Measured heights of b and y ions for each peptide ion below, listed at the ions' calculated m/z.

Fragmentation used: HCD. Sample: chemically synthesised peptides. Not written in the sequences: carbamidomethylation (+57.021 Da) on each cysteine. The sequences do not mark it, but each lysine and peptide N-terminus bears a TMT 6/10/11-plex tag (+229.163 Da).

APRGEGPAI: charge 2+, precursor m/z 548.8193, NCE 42
1) 301.21	1000 = b1
2) 370.72	734 = b5++
3) 447.75	484 = b7++
4) 796.43	453 = y8
5) 300.19	406 = y3
6) 357.21	375 = y4
7) 399.23	375 = b6++
8) 483.27	297 = b8++
9) 797.45	281 = b6
10) 132.10	156 = y1
11) 203.14	109 = y2
12) 306.19	94 = b4++
13) 740.43	78 = b5
14) 554.36	62 = b3
15) 543.28	47 = y6
16) 965.54	47 = b8
17) 699.38	31 = y7
18) 894.50	31 = b7

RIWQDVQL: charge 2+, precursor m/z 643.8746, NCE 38
1) 464.76	1000 = b5++
2) 928.52	180 = b5
3) 578.33	170 = b7++
4) 514.30	130 = b6++
5) 407.25	50 = b4++
6) 1027.59	50 = b6
7) 260.16	30 = y2
8) 386.27	30 = b1
9) 132.10	20 = y1
10) 685.43	20 = b3
11) 499.36	10 = b2
12) 813.49	10 = b4

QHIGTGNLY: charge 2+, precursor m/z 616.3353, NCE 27
1) 469.26	1000 = b7++
2) 525.80	500 = b8++
3) 495.29	170 = b2
4) 608.37	170 = b3
5) 937.51	150 = b7
6) 412.23	70 = b6++
7) 665.39	70 = b4
8) 823.46	50 = b6
9) 295.17	40 = y2
10) 383.72	40 = b5++
11) 766.44	40 = b5
12) 333.20	30 = b4++
13) 358.23	30 = b1
14) 182.08	20 = y1
15) 624.30	20 = y6
16) 737.38	20 = y7
17) 1050.59	20 = b8

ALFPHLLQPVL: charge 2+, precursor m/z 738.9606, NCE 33
1) 398.24	1000 = b5++
2) 575.35	910 = b8++
3) 454.78	880 = b6++
4) 511.32	500 = b7++
5) 561.36	460 = b3
6) 328.22	370 = y3
7) 1149.70	200 = b8
8) 795.47	190 = b5
9) 1021.64	160 = b7
10) 908.56	150 = b6
11) 673.41	90 = b10++
12) 231.17	70 = y2
13) 414.29	60 = b2
14) 623.88	60 = b9++
15) 456.28	50 = y4
16) 658.41	50 = b4
17) 301.21	20 = b1

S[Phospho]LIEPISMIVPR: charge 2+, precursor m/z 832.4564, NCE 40
1) 912.53	1000 = y8
2) 272.17	620 = y2
3) 175.12	410 = y1
4) 1041.58	370 = y9
5) 397.17	350 = b1
6) 752.38	340 = b4
7) 1154.66	220 = y10
8) 1267.74	220 = y11
9) 702.40	180 = y6
10) 623.34	130 = b3
11) 615.36	110 = y5
12) 484.32	100 = y4
13) 1392.74	90 = b10

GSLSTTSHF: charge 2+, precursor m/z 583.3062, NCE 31
1) 863.47	1000 = b7
2) 776.44	420 = b6
3) 303.15	370 = y2
4) 675.39	210 = b5
5) 500.77	190 = b8++
6) 390.18	100 = y3
7) 487.31	50 = b3
8) 166.09	20 = y1
9) 374.22	20 = b2
10) 491.22	20 = y4
11) 287.19	10 = b1
12) 592.27	10 = y5
13) 679.30	10 = y6
14) 1000.53	10 = b8

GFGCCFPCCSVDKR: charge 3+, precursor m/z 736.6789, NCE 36
1) 266.69	1000 = y2++
2) 532.38	340 = y2
3) 811.34	330 = b5
4) 958.41	330 = b6
5) 1250.62	310 = y8
6) 625.81	230 = y8++
7) 651.31	220 = b4
8) 175.12	200 = y1
9) 1676.65	140 = b12
10) 1017.46	130 = b13++
11) 887.89	120 = y12++
12) 287.19	110 = b1
13) 491.28	110 = b3
14) 434.26	90 = b2
15) 961.42	70 = y13++
16) 993.53	70 = y6
17) 699.35	60 = y9++
18) 1153.57	60 = y7
19) 647.40	50 = y3
20) 833.50	50 = y5
21) 324.21	40 = y3++
22) 417.26	40 = y5++
23) 497.27	40 = y6++
24) 779.36	40 = y10++
25) 1215.49	30 = b8
26) 1397.69	30 = y9
27) 373.74	20 = y4++
28) 746.47	20 = y4
29) 859.38	20 = y11++
30) 1375.53	20 = b9
31) 1462.56	20 = b10
32) 1557.72	20 = y10